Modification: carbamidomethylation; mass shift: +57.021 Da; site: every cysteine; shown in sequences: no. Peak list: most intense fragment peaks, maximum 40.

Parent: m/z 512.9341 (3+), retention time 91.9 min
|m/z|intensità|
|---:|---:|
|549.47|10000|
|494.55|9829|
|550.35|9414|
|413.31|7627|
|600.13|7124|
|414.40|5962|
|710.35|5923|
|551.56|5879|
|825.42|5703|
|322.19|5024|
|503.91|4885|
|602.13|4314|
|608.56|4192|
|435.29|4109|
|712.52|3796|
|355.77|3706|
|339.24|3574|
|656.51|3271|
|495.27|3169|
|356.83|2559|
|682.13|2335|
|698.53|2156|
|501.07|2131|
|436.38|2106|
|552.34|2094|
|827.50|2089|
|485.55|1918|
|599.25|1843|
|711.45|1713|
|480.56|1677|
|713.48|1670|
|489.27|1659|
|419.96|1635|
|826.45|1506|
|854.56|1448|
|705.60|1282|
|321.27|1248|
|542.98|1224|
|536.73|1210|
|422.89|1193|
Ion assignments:
549.47 b_5
494.55 b_8++ or y_7++
550.35 y_4
413.31 y_6++
600.13 y_9++
710.35 y_5
825.42 y_6
322.19 y_2
608.56 b_10++
435.29 y_3
712.52 b_6
355.77 y_5++
339.24 b_3
656.51 y_10++
682.13 b_11++
827.50 b_7
711.45 y_5 iso1
713.48 b_6 iso1
826.45 y_6 iso1
321.27 b_3-H2O
542.98 b_9-H2O++ or y_8-NH3++
Proposed peptide: KPLPLYDCDLFR
Reliability: very high, 99%
Calculated mass: 1535.7806 Da
Matched intensity: 66%
Protein match: Surfactin synthase subunit 1 (srfAA, P27206)
Residues whose order the peaks leave open: K1-P2, P4-L5

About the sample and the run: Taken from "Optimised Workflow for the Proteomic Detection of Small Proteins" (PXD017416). The sample was taken from Bacillus subtilis subsp. subtilis str. 168. Sample details: strain: 168 trp+; material: cells; extract: trypsin digest; method: LTQ Orbitrap Elite, CID. Digestion was done with trypsin. The data were collected using CID fragmentation. Expect fragment mass errors of up to 0.5 m/z.